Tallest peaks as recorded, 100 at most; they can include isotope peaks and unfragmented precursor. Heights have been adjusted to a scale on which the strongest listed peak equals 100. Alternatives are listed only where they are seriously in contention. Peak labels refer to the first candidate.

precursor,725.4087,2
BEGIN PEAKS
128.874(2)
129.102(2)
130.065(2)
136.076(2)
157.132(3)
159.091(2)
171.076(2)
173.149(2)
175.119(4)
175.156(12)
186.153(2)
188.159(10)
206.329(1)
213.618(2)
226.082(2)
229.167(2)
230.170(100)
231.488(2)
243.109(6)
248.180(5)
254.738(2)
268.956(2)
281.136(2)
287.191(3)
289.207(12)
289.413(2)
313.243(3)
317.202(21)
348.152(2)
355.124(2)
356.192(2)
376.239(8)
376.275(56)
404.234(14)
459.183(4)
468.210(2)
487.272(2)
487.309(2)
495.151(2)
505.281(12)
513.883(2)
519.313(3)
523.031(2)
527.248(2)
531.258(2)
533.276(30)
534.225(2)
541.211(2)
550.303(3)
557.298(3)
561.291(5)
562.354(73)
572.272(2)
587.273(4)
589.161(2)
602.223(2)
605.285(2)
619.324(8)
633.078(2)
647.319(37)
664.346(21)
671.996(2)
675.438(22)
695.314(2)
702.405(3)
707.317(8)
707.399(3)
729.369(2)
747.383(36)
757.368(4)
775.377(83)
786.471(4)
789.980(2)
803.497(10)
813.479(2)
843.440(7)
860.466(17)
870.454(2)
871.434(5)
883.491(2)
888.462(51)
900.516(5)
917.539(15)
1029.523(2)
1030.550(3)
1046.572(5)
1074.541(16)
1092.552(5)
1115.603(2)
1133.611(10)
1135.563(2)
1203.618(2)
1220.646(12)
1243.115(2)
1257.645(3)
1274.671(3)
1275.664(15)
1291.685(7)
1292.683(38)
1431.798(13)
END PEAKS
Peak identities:
159.091 → imm W
230.170 → whole tag
243.109 → int(NQ)
289.207 → a1
317.202 → b1
356.192 → int(NQI)
376.239 → a2
376.275 → y1
404.234 → b2
459.183 → int(SENQ)
505.281 → a3
533.276 → b3
562.354 → y2
619.324 → a4
647.319 → b4
675.438 → y3
747.383 → a5
757.368 → b5-H2O
775.377 → b5
786.471 → y4-NH3
803.497 → y4
860.466 → a6
870.454 → b6-H2O
871.434 → b6-NH3
888.462 → b6
900.516 → y5-NH3
917.539 → y5
1074.541 → b7
1115.603 → y7-H2O
1133.611 → y7
Sequences that fit:
1. [TMT6plex]-SSENQIWK[TMT6plex], probability 0.99
Calculated mass: 1448.8029 Da; Intensity explained: 70%; Backbone bonds with an ion: 7 of 7; Precursor neutral mass: 1448.803 Da; Order taken from the database: none

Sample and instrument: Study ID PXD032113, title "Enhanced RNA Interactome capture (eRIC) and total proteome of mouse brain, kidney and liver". Sampled organism(s): Mus musculus. Sample details: strain: C57BL/6J; genotype: wild type. For digestion, trypsin was used. Measurements were performed with Orbitrap Fusion Lumos as the instrument.